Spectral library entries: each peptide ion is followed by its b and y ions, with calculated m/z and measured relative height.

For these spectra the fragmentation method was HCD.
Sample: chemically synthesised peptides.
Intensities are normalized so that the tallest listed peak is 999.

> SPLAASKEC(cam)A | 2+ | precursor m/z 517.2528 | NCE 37
185.092 = 999 b2, 250.086 = 250 y2, 298.176 = 350 b3, 369.213 = 100 b4
379.128 = 120 y3, 507.223 = 220 y4, 594.255 = 430 y5, 665.292 = 290 y6
736.329 = 529 y7, 849.413 = 190 y8

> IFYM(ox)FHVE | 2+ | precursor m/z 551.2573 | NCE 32
148.060 = 50 y1, 247.129 = 40 y2, 261.160 = 330 b2, 384.188 = 519 y3
421.181 = 90 y6++, 424.223 = 20 b3, 428.197 = 20 b6++, 494.715 = 60 y7++
531.256 = 420 y4, 678.292 = 400 y5, 841.355 = 999 y6, 988.423 = 430 y7

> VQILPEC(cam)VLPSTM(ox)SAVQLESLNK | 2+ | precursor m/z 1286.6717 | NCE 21
228.134 = 154 b2, 261.156 = 77 y2, 341.218 = 461 b3, 454.302 = 423 b4
461.272 = 154 y4, 590.314 = 77 y5, 680.398 = 38 b6, 703.398 = 77 y6
831.457 = 154 y7, 840.428 = 38 b7, 930.525 = 38 y8, 939.497 = 307 b8
1052.581 = 807 b9, 1060.024 = 999 y19++, 1116.566 = 269 y20++, 1173.108 = 115 y21++
1520.762 = 807 y14, 1633.847 = 192 y15, 1741.886 = 38 b16

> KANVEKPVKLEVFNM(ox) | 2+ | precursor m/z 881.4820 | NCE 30
166.053 = 999 y1, 200.139 = 100 b2, 280.096 = 799 y2, 314.182 = 133 b3
413.251 = 266 b4, 427.165 = 433 y3, 497.806 = 67 b9++, 526.233 = 133 y4
542.293 = 400 b5, 554.348 = 67 b10++, 618.869 = 266 b11++, 668.403 = 533 b12++
670.388 = 766 b6, 741.938 = 500 b13++, 781.916 = 67 y13++, 798.959 = 633 b14++
866.509 = 200 b8, 896.455 = 133 y7, 994.604 = 133 b9, 1092.576 = 466 y9
1107.688 = 133 b10, 1220.671 = 133 y10, 1236.731 = 166 b11, 1335.799 = 233 b12

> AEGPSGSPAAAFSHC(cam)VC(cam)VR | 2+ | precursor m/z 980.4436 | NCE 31
175.119 = 130 y1, 201.087 = 30 b2, 258.108 = 50 b3, 274.187 = 40 y2
355.161 = 20 b4, 434.218 = 170 y3, 499.215 = 40 b6, 533.286 = 80 y4
586.247 = 130 b7, 603.779 = 40 y10++, 639.298 = 20 y11++, 687.824 = 450 y12++
693.317 = 200 y5, 731.340 = 60 y13++, 754.337 = 40 b9, 759.851 = 80 y14++
825.374 = 40 b10, 830.376 = 190 y6, 851.893 = 130 y16++, 880.404 = 290 y17++
896.411 = 40 b11, 917.408 = 300 y7, 1064.476 = 280 y8, 1135.514 = 350 y9
1206.551 = 230 y10, 1277.588 = 100 y11, 1374.641 = 999 y12, 1461.673 = 130 y13
1518.694 = 100 y14, 1605.726 = 60 y15

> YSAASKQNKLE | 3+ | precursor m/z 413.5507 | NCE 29
148.060 = 280 y1, 251.103 = 270 b2, 261.145 = 320 y2, 322.140 = 20 b3
380.222 = 110 y6++, 389.239 = 90 y3, 423.738 = 340 y7++, 459.256 = 549 y8++
494.775 = 729 y9++, 503.282 = 100 y4, 538.291 = 999 y10++, 546.296 = 10 b10++
631.341 = 110 y5, 759.436 = 80 y6, 846.468 = 150 y7, 917.505 = 100 y8

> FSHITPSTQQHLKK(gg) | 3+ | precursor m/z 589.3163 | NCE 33
235.108 = 50 b2, 261.156 = 400 y1, 320.200 = 90 y4++, 372.167 = 849 b3
389.251 = 420 y2, 436.219 = 20 b8++, 485.251 = 260 b4, 498.783 = 70 y7++
500.248 = 30 b9++, 502.335 = 270 y3, 542.299 = 130 y8++, 586.298 = 330 b5
590.825 = 999 y9++, 639.394 = 360 y4, 641.349 = 819 y10++, 689.349 = 40 b12++
697.891 = 150 y11++, 753.397 = 80 b13++, 766.421 = 90 y12++, 767.452 = 150 y5
770.383 = 70 b7, 871.431 = 50 b8, 895.511 = 60 y6, 996.559 = 100 y7
999.489 = 30 b9, 1083.591 = 100 y8, 1127.548 = 60 b10, 1180.643 = 210 y9
1281.691 = 80 y10

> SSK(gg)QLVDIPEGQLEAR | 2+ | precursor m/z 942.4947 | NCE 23
175.119 = 30 y1, 246.156 = 40 y2, 375.199 = 30 y3, 417.209 = 80 b3
488.283 = 40 y4, 545.268 = 80 b4, 658.352 = 140 b5, 673.363 = 40 y6
757.420 = 280 b6, 802.405 = 10 y7, 855.463 = 120 y14++, 872.447 = 140 b7
899.458 = 999 y8, 985.531 = 579 b8, 1012.542 = 200 y9, 1082.584 = 10 b9
1127.569 = 400 y10, 1211.627 = 20 b10, 1226.638 = 240 y11, 1339.722 = 120 y12
1396.707 = 20 b12, 1467.780 = 70 y13, 1509.791 = 20 b13, 1638.833 = 10 b14
1709.870 = 20 b15

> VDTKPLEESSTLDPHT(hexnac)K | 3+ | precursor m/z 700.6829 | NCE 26
147.113 = 70 y1, 215.103 = 60 b2, 316.150 = 110 b3, 444.245 = 160 b4
500.253 = 40 b9++, 783.425 = 150 b7, 825.404 = 170 b15++, 912.467 = 140 b8
1415.690 = 999 b13

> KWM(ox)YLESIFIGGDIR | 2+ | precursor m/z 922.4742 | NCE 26
175.119 = 152 y1, 288.203 = 999 y2, 315.182 = 109 b2, 460.251 = 43 y4
462.217 = 109 b3, 517.273 = 369 y5, 625.280 = 43 b4, 630.357 = 217 y6
738.364 = 152 b5, 777.425 = 391 y7, 858.427 = 261 y14++, 867.407 = 217 b6
977.541 = 326 y9, 1067.523 = 65 b8, 1106.584 = 391 y10, 1214.591 = 65 b9
1219.668 = 239 y11, 1327.676 = 43 b10, 1382.731 = 195 y12, 1529.767 = 130 y13
1556.745 = 152 b13

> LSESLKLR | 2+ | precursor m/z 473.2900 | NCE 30
175.119 = 500 y1, 201.123 = 480 b2, 288.203 = 140 y2, 308.711 = 210 y5++
330.166 = 410 b3, 373.232 = 999 y6++, 416.298 = 440 y3, 416.748 = 999 y7++
417.198 = 210 b4, 529.382 = 300 y4, 530.282 = 30 b5, 616.414 = 739 y5
658.377 = 70 b6, 745.457 = 569 y6, 771.461 = 20 b7, 832.489 = 859 y7

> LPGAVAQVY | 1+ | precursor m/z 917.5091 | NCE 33
182.081 = 150 y1, 211.144 = 140 b2, 268.166 = 215 b3, 281.150 = 97 y2
339.203 = 838 b4, 409.208 = 54 y3, 438.271 = 967 b5, 480.245 = 32 y4
509.308 = 569 b6, 579.314 = 21 y5, 637.367 = 999 b7, 736.435 = 440 b8
804.425 = 236 y8

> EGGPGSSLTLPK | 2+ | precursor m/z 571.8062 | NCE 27
147.113 = 50 y1, 187.071 = 30 b2, 244.093 = 40 b3, 244.166 = 979 y2
357.250 = 140 y3, 398.167 = 20 b5, 450.263 = 999 y9++, 458.297 = 130 y4
478.774 = 430 y10++, 485.199 = 20 b6, 507.285 = 40 y11++, 571.381 = 100 y5
658.413 = 350 y6, 745.445 = 220 y7, 786.363 = 10 b9, 802.467 = 210 y8
899.520 = 130 y9, 956.541 = 40 y10, 1013.563 = 20 y11